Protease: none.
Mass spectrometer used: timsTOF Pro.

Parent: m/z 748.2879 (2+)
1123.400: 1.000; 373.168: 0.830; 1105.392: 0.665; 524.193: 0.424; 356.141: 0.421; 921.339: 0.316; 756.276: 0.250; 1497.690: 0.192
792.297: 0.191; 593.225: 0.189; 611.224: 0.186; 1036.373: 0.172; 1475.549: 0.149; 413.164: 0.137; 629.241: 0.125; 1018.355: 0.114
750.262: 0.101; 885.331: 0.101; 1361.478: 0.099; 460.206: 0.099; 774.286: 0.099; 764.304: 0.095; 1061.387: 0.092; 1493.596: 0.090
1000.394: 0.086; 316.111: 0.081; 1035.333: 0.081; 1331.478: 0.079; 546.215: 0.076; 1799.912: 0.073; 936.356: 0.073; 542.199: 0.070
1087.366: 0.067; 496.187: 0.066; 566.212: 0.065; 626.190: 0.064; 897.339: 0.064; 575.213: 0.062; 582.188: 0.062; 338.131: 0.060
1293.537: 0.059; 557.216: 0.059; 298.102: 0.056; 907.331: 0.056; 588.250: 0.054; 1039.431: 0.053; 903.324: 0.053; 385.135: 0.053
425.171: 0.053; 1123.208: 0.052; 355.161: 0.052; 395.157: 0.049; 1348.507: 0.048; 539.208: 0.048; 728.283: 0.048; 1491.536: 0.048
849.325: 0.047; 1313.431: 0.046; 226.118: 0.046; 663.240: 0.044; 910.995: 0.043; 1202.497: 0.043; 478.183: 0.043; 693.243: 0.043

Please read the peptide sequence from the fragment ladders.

The precursor at m/z 748.2879, charge 2+, has a neutral mass of 1494.561 Da.

b series, N-terminal end first, starting from the mass of a proton (1.007):
b 356.141: +355.134 = a gap of unknown composition
b 413.164: +57.023 = G
b 542.199: +129.035 = E
b 629.241: +87.042 = S
b 792.297: +163.056 = Y
b 921.339: +129.042 = E
b 1036.373: +115.034 = D
b 1123.400: +87.027 = S
b 1348.507: +225.107 = perhaps P + Q (order unknown)
Last b ion to MH+ minus water: 129.05 = E

That gives {355.134}GESYEDS{225.107}E; these steps do not settle the rest.

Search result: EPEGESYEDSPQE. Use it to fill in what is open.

355.134: EPE, 355.138 by calculation
225.107: PQ, 225.111 by calculation
Calculated mass 1494.563 Da; observed 1494.561 Da.

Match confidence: 99%
Interpreted peaks: internal PQ (226.118), internal EGE-H2O (298.102), internal EGE (316.111), b3-H2O (338.131), y3-H2O (355.161), b3 (356.141), y3 (373.168), b4-H2O (395.157), b4 (413.164), y4 (460.206), b5-H2O (524.193), b5 (542.199), y5-H2O (557.216), b6-H2O (611.224), b6 (629.241), a7 (764.304), b7-H2O (774.286), b7 (792.297), y7-H2O (849.325), b8-H2O (903.324), b8 (921.339), y8-H2O (936.356), b9-H2O (1018.355), b9 (1036.373), b10-H2O (1105.392), b10 (1123.400), b12-NH3 (1331.478), b12 (1348.507)